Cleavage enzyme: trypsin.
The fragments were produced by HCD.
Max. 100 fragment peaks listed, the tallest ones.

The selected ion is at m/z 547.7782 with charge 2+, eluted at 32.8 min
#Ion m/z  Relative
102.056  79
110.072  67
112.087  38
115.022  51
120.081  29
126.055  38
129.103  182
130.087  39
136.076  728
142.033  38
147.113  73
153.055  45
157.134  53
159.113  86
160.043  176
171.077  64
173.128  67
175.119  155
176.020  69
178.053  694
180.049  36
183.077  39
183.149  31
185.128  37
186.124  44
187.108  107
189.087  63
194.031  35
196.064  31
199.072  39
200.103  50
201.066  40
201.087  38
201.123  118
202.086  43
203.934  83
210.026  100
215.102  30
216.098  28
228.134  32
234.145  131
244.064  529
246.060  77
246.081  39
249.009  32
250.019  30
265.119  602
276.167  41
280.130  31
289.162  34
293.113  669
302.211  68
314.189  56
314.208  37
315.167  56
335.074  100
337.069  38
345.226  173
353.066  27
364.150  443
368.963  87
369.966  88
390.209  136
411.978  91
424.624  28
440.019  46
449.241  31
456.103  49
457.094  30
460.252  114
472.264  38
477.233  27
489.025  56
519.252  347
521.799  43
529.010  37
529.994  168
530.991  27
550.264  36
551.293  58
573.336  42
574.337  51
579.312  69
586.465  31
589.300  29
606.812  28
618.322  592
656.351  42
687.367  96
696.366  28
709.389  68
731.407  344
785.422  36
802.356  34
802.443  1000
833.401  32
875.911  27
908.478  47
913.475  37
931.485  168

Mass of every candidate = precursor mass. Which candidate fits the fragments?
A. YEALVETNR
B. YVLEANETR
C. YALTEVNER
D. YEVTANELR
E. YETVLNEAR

A, YEALVETNR. Matched b and y ion counts: 11 for A, 4 for B, 3 for C, 4 for D and 4 for E.

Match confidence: 99%
Peak assignments:
mz,ion
102.056,imm. E
112.087,imm. R-NH3
136.076,imm. Y
157.134,int AL-CO
175.119,y1
183.077,int EA-H2O
185.128,int AL
201.087,int EA
216.098,int TN
265.119,a2
289.162,y2
293.113,b2
364.150,b3
390.209,y3
449.241,a4
477.233,b4
519.252,y4
618.322,y5
731.407,y6
785.422,y7-NH3
802.443,y7
913.475,y8-H2O
931.485,y8